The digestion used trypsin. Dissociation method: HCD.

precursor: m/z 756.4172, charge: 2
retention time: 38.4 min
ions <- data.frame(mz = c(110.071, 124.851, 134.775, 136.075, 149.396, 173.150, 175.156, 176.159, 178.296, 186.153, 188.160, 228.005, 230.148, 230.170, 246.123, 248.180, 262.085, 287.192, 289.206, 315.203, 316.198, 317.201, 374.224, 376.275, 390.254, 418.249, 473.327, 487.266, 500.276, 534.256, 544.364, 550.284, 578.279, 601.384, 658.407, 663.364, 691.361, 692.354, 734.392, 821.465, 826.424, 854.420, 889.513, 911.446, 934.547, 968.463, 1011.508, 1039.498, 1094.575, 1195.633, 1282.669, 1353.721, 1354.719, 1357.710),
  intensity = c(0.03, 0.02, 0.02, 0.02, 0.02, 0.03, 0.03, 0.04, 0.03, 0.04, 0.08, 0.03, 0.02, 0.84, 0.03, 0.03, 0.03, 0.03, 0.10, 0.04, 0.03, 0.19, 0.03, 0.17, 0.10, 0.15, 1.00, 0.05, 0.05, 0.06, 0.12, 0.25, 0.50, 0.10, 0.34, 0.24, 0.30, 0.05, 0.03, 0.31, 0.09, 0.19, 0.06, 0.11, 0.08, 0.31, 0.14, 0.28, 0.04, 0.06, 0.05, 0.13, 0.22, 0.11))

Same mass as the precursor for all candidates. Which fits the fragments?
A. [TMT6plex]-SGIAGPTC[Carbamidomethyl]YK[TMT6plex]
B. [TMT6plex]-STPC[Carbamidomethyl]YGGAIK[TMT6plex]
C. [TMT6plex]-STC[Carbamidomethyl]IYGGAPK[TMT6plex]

C, which is [TMT6plex]-STC[Carbamidomethyl]IYGGAPK[TMT6plex].

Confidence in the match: 0.99
Fragment assignments:
mz,ion
136.075,Imm-Y
230.170,cleaved tag
262.085,int(TC[Carbamidomethyl])
289.206,a(1)
317.201,b(1)
376.275,y(1)
390.254,a(2)
418.249,b(2)
473.327,y(2)
544.364,y(3)
550.284,a(3)
578.279,b(3)
601.384,y(4)
658.407,y(5)
663.364,a(4)
691.361,b(4)
821.465,y(6)
826.424,a(5)
854.420,b(5)
911.446,b(6)
934.547,y(7)
968.463,b(7)
1011.508,a(8)
1039.498,b(8)
1094.575,y(8)
1195.633,y(9)